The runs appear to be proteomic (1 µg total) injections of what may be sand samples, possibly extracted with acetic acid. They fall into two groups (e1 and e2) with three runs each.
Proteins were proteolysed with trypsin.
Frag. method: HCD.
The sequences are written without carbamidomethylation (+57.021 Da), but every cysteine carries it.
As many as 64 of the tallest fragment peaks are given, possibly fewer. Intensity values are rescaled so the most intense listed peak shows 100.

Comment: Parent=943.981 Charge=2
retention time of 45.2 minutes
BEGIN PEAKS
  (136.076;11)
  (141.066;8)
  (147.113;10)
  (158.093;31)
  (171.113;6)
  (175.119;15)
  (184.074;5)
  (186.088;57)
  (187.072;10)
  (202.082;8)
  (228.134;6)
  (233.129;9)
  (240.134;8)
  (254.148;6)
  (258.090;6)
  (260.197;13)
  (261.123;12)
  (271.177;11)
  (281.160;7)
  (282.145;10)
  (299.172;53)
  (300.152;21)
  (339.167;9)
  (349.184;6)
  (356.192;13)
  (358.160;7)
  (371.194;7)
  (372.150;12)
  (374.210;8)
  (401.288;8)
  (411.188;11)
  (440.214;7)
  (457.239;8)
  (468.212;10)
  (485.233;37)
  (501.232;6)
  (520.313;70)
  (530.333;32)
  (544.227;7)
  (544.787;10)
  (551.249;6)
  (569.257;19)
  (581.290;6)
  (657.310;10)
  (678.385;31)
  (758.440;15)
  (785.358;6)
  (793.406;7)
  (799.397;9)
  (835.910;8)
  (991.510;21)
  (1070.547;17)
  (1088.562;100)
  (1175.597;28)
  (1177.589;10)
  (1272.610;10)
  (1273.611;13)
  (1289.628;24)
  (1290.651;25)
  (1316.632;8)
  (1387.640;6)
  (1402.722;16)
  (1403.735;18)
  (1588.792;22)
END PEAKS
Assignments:
147.113 y(1)+
260.197 y(2)+
520.313 y(4)+
678.385 y(6)+
793.406 y(7)+
991.510 y(9)+
1088.562 y(10)+
544.787 y(10)++
1175.597 y(11)+
1289.628 y(12)+
1402.722 y(13)+
1588.792 y(15)+
186.088 b(2)+
299.172 b(3)+
356.192 b(4)+
485.233 b(5)+
799.397 b(8)+
1070.547 y(10)-H2O+
1272.610 y(12)-NH3+
281.160 b(3)-H2O+
282.145 b(3)-NH3+
339.167 b(4)-NH3+
468.212 b(5)-NH3+
581.290 b(6)-NH3+
158.093 a(2)+
271.177 a(3)+
457.239 a(5)+
171.113 IG internal
184.074 NS-H2O internal
187.072 GE internal
202.082 NS internal
228.134 IN internal
233.129 PY-CO internal
261.123 PY internal
371.194 AIGE internal
374.210 PYL internal
411.188 PPTD internal
569.257 PPTDGT internal
136.076 Imm-Y
1273.611 y(12)-NH3+ isotope
1403.735 y(13)+ isotope
Candidates, best first:
1) NAIGEINSPPTDGTPYLK (confidence 99%)
Elemental formula: C83H131N21O29 | Theoretical neutral mass: 1885.9422 Da | Backbone bonds with an ion: 13 of 17 | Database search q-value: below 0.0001 | Observed mass: 1885.947 Da